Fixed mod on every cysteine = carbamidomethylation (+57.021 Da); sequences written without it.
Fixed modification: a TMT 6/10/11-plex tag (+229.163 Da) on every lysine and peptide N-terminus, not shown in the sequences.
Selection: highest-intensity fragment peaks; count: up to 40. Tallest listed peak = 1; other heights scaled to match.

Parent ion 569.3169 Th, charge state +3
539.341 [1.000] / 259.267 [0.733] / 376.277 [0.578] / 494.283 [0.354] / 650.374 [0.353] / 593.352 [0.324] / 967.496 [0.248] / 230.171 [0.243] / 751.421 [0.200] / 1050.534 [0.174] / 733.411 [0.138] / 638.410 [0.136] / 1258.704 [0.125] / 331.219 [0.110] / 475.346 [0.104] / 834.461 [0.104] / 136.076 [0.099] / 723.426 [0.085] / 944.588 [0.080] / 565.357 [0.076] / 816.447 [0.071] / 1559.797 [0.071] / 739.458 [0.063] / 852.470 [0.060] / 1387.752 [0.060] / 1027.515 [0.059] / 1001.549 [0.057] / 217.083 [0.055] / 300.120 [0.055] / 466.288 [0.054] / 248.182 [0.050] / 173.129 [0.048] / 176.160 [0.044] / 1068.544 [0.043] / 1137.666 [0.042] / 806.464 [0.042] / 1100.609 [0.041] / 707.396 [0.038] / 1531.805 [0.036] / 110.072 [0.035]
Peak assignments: 376.277 = y1, 539.341 = y2, 638.410 = y3, 739.458 = y4, 331.219 = b1, 494.283 = b2, 593.352 = b3, 650.374 = b4, 751.421 = b5, 852.470 = b6, 967.496 = b7, 1068.544 = b8, 733.411 = b5-H2O, 834.461 = b6-H2O, 1050.534 = b8-H2O, 466.288 = a2, 565.357 = a3, 723.426 = a5, 217.083 = int TD, 136.076 = imm(Y), 230.171 = cleaved tag
Putative peptide: TYVGTTDTVYK
Est. probability: 99%
Molecular formula: C72[13C]8H126N14[15N]2O24 | Mass error: -3.0 ppm | Intensity explained: 72% | Backbone bonds with an ion: 10 of 10 | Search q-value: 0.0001 | Protein: Aerobic glycerol-3-phosphate dehydrogenase (glpD, P18158) | Species: Bacillus subtilis | Measured neutral mass: 1704.929 Da | Residues whose order the peaks leave open: none

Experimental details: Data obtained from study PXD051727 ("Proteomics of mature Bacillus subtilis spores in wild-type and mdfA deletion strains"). The sample was obtained from Bacillus subtilis PY79. Experimental condition: strain: PY79; material: mature spores; extract: high pH reversed-phase peptide fraction; fraction: 3. The proteins underwent trypsin digestion. The measurements were made on Orbitrap Fusion.